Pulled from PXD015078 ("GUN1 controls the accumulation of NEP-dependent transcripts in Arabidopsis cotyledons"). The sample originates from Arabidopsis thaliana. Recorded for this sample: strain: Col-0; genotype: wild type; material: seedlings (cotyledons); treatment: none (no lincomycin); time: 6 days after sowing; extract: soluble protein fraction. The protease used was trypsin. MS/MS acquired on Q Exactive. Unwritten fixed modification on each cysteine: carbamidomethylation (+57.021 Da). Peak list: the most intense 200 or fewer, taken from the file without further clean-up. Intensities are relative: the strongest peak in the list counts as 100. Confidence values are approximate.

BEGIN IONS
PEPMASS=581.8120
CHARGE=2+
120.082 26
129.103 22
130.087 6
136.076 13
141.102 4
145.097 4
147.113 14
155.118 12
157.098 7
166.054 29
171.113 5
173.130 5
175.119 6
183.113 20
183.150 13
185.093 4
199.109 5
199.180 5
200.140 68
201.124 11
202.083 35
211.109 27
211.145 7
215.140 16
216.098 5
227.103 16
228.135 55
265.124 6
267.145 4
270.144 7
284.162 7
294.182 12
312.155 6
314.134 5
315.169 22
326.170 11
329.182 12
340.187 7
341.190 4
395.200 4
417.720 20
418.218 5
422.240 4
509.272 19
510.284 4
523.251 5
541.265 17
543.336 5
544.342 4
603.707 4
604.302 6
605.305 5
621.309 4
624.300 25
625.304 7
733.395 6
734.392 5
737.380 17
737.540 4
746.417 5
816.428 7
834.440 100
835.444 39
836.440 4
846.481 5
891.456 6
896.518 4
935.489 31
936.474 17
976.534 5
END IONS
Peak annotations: 834.440 is y7 | 200.140 is a2 | 228.135 is b2 | 835.444 is y7 13C | 935.489 is y8 | 211.109 is b2-NH3 | 120.082 is immonium F | 624.300 is y5 | 129.103 is y1-H2O | 417.720 is y7++ | 509.272 is y4 | 737.380 is y6 | 541.265 is int PLDSQ | 215.140 is int LT | 147.113 is y1 | 183.150 is int PL-CO | 329.182 is b3 | 294.182 is y2 | 326.170 is int PLD | 816.428 is y7-H2O | 625.304 is y5 13C | 211.145 is int PL | 130.087 is y1-NH3 | 312.155 is b3-NH3 | 216.098 is int SQ | 418.218 is y7++ 13C | 171.113 is int TP-CO | 199.109 is int TP | 836.440 is y7 13C2 | 422.240 is y3
Ranked matches:
#1 NLTPLDSQFK - 99%
Precursor error: +5.6 ppm
Intensity explained: 65%
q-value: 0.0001
Measured neutral mass: 1161.609 Da